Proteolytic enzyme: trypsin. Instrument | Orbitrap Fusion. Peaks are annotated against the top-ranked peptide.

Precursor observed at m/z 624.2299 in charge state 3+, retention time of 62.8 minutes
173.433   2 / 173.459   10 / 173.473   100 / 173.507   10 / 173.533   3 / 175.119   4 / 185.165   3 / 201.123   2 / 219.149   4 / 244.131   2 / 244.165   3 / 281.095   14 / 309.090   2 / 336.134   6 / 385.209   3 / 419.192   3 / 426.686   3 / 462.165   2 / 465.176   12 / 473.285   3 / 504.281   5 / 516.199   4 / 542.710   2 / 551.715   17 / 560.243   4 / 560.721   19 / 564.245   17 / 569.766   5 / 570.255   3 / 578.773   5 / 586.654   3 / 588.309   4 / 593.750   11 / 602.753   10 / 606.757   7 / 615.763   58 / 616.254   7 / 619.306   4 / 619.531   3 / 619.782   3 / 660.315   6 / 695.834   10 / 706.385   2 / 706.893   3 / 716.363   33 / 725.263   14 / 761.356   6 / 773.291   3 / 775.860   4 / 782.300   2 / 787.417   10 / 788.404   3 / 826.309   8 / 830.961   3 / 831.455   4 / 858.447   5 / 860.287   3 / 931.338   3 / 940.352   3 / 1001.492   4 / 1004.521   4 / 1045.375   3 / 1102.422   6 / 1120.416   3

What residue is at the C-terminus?
Residue: arginine (R).

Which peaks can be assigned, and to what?
* 564.245 = y4
* 725.263 = y5
* 281.095 = a2
* 465.176 = y3
* 826.309 = y6
* 336.134 = y2
* 175.119 = y1
* 773.291 = y12-NH3²⁺
* 931.338 = b7
* 940.352 = y7
* 1045.375 = b8
* 860.287 = b6
* 462.165 = y7-NH3²⁺
* 309.090 = b2

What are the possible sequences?
C[Carboxymethyl]FDKFC[Carboxymethyl]ANTC[Carboxymethyl]VEC[Carboxymethyl]R (confident, 99%)

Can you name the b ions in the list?
b2, b6, b7 and b8.

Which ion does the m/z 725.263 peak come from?
That peak, m/z 725.263, is y5: the last 5 residues (CVECR), charge 1+.

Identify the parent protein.
Four and a half LIM domains protein 1 (FHL1, A0A8D1I0D6), residues 158 to 171; it is shared, with other genes numbering 2.